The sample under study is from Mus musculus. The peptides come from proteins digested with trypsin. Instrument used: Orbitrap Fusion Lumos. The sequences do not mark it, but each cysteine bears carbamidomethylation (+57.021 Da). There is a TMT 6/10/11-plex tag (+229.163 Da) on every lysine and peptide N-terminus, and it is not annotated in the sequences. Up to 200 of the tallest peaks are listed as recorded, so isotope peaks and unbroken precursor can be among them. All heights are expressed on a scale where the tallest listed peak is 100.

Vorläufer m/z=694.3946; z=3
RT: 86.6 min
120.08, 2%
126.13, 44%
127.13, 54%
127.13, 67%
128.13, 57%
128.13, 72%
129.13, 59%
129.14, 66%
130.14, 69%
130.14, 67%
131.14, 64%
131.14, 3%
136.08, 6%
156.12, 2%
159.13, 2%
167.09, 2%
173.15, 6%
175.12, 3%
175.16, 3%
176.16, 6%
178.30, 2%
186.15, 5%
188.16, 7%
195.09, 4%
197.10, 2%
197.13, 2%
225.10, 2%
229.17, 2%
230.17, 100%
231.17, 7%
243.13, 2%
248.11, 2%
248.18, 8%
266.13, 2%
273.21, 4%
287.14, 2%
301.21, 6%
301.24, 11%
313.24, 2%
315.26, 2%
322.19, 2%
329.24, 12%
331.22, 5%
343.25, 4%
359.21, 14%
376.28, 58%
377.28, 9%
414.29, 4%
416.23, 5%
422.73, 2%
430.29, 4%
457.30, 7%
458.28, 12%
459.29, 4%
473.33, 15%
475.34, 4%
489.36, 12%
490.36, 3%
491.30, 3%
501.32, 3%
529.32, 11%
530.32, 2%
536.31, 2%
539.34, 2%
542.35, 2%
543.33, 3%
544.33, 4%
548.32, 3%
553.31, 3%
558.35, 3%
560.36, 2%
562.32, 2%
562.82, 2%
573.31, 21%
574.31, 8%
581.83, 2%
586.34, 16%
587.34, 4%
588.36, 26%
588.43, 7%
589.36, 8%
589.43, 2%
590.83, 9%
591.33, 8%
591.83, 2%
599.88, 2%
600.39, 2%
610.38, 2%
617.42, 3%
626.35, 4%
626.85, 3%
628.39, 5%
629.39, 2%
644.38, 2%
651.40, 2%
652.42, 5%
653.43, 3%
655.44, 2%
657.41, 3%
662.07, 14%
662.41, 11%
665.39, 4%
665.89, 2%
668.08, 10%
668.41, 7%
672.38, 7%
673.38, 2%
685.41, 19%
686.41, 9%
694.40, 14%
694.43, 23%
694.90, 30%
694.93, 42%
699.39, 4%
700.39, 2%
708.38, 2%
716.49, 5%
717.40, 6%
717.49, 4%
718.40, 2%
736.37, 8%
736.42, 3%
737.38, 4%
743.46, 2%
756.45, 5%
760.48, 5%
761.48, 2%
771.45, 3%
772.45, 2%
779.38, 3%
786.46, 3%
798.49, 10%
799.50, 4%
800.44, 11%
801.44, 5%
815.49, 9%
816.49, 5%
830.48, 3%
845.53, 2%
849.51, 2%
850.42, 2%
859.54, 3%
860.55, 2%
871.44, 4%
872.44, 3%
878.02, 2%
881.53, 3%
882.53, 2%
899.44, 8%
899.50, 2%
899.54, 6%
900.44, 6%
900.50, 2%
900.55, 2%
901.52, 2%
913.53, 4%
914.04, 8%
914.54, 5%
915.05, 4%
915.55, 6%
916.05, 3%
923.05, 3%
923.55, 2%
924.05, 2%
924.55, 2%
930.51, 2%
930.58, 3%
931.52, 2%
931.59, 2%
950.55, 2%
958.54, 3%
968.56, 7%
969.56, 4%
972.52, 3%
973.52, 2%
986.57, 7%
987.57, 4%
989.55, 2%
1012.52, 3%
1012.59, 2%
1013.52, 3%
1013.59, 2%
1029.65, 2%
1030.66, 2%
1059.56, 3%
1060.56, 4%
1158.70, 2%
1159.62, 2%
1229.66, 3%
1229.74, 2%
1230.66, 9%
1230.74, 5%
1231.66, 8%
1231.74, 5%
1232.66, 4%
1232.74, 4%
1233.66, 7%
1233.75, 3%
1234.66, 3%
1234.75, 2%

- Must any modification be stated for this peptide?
  No, there is none to report.

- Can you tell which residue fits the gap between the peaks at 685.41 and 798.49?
  The difference is 113.08, which corresponds to leucine or isoleucine (L/I), residue mass 113.08.

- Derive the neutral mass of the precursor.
  2080.162 Da, which is the difference m/z − 1.00728 multiplied by 3.

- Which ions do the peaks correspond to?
  126.13 -> reporter ion; 127.13 -> reporter ion; 127.13 -> reporter ion; 128.13 -> reporter ion; 128.13 -> reporter ion; 129.13 -> reporter ion; 129.14 -> reporter ion; 130.14 -> reporter ion; 130.14 -> reporter ion; 131.14 -> reporter ion; 131.14 -> reporter ion; 230.17 -> tag ion; 231.17 -> tag ion iso1; 266.13 -> int HGA; 315.26 -> a1; 343.25 -> b1; 376.28 -> y1; 377.28 -> y1 iso1; 457.30 -> b2; 491.30 -> y2; 553.31 -> b8-H2O 2+; 558.35 -> a3; 562.32 -> b8 2+; 562.82 -> b8 2+ iso1; 581.83 -> b9-H2O 2+; 586.34 -> b3; 587.34 -> b3 iso1; 588.36 -> y3; 589.36 -> y3 iso1; 590.83 -> b9 2+; 591.33 -> b9 2+ iso1; 591.83 -> b9 2+ iso2; 626.35 -> b10 2+; 626.85 -> b10 2+ iso1; 657.41 -> a4; 685.41 -> b4; 686.41 -> b4 iso1; 694.40 -> prec 3+; 699.39 -> y4-H2O; 700.39 -> y4-H2O iso1; 717.40 -> y4; 718.40 -> y4 iso1; 798.49 -> b5; 799.50 -> b5 iso1; 830.48 -> y5; 881.53 -> b6-H2O; 882.53 -> b6-H2O iso1; 899.54 -> b6; 900.55 -> b6 iso1; 901.52 -> y6; 958.54 -> y7; 968.56 -> b7-H2O; 969.56 -> b7-H2O iso1; 986.57 -> b7; 987.57 -> b7 iso1

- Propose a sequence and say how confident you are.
  LNEVITSHGAIEPDK
Certainty: confident

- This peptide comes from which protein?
  Glycylpeptide N-tetradecanoyltransferase 2 (Nmt2, O70311), residues 161 to 175.